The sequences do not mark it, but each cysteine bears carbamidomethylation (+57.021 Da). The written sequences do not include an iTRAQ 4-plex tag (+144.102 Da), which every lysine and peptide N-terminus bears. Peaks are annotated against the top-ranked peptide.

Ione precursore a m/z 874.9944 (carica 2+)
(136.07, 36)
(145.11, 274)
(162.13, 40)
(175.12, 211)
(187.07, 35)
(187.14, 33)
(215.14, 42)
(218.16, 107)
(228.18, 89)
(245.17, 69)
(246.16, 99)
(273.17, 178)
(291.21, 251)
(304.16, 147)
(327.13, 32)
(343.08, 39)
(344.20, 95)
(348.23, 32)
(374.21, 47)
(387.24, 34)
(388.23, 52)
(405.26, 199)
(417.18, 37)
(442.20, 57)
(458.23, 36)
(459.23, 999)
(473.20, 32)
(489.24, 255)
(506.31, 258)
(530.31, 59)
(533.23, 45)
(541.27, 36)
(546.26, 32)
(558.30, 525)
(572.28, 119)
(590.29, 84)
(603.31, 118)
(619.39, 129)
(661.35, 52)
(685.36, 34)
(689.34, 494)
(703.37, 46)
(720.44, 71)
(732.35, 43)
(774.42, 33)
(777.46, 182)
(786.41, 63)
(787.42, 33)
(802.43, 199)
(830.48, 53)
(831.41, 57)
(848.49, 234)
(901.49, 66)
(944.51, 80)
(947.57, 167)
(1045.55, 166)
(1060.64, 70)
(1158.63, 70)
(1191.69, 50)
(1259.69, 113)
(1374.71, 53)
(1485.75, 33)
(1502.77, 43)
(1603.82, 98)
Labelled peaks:
ion	m/z
intact tag	145.11
int. AD	187.07
int. TL-28	187.14
int. TL	215.14
a1	245.17
b1	273.17
y1	291.21
b2	344.20
y2-18	387.24
y2-17	388.23
y2	405.26
int. ADVM	417.18
b3	459.23
y3	506.31
a4	530.31
b4-17	541.27
b4	558.30
y4	619.39
a5	661.35
b5	689.34
y5	720.44
y6	777.46
b6	802.43
y7-18	830.48
y7	848.49
b7	901.49
y8	947.57
y9	1060.64
y10	1191.69
First choice: QADVMIVAGTLTNK
Certainty: 99%
Next best: -
Theoretical neutral mass: 1747.9746 Da; Mass error: -0.2 ppm; Protein match: NADH dehydrogenase [ubiquinone] iron-sulfur protein 7, mitochondrial (Ndufs7, Q9DC70); Position in protein: 127-140; Observed mass: 1747.974 Da; Order taken from the database: none

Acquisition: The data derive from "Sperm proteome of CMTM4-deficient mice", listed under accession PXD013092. The origin of the sample is Mus musculus. Sample details: material: sperm; itraq mix: Cmtm4 knockout and wild type. Enzymatic digestion was performed using trypsin. Recorded on Q Exactive.